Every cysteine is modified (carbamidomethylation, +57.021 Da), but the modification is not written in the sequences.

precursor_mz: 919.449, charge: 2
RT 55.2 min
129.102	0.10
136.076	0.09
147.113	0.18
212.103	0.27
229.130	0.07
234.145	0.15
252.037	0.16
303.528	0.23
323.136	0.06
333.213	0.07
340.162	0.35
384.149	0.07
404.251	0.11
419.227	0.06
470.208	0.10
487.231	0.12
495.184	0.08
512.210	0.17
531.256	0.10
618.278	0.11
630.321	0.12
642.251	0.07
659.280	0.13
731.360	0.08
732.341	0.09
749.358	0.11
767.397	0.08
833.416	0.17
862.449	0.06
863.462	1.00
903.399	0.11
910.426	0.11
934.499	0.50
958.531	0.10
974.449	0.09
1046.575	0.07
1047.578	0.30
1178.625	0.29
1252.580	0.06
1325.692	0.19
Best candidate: GDPNQFMLAPGSAFAVSK via the M+1 peak (confidence 90%)
Bonds covered: 10 of 17
Peak annotations:
129.102	0.10 [y1-H2O]
136.076	0.09 [none]
147.113	0.18 [y1]
212.103	0.27 [int PN]
229.130	0.07 [none]
234.145	0.15 [y2]
252.037	0.16 [none]
303.528	0.23 [none]
323.136	0.06 [none]
333.213	0.07 [y3]
340.162	0.35 [int PNQ]
384.149	0.07 [b4]
404.251	0.11 [y4]
419.227	0.06 [none]
470.208	0.10 [none]
487.231	0.12 [int PNQF]
495.184	0.08 [b5-NH3]
512.210	0.17 [b5]
531.256	0.10 [int PGSAFA]
618.278	0.11 [none]
630.321	0.12 [none]
642.251	0.07 [b6-NH3]
659.280	0.13 [b6]
731.360	0.08 [none]
732.341	0.09 [none]
749.358	0.11 [none]
767.397	0.08 [none]
833.416	0.17 [none]
862.449	0.06 [none]
863.462	1.00 [y9]
903.399	0.11 [b8]
910.426	0.11 [none]
934.499	0.50 [y10]
958.531	0.10 [none]
974.449	0.09 [none]
1046.575	0.07 [none]
1047.578	0.30 [y11]
1178.625	0.29 [y12]
1252.580	0.06 [none]
1325.692	0.19 [y13]

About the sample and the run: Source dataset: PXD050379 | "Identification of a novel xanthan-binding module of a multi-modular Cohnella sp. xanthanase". Biological source: Cohnella sp. Culture supernatants in LDS buffer, short NuPAGE run, in-gel trypsin digestion; nanoLC C18 110 min gradient on Q Exactive HF-X, positive DDA HCD; MaxQuant LFQ. Sample details: strain: 56 VKM B-36720; genome: JAZDQE000000000; material: culture supernatant (secretome); extract: in-gel tryptic digest. Proteolysis was carried out with trypsin. The fragments were produced by HCD.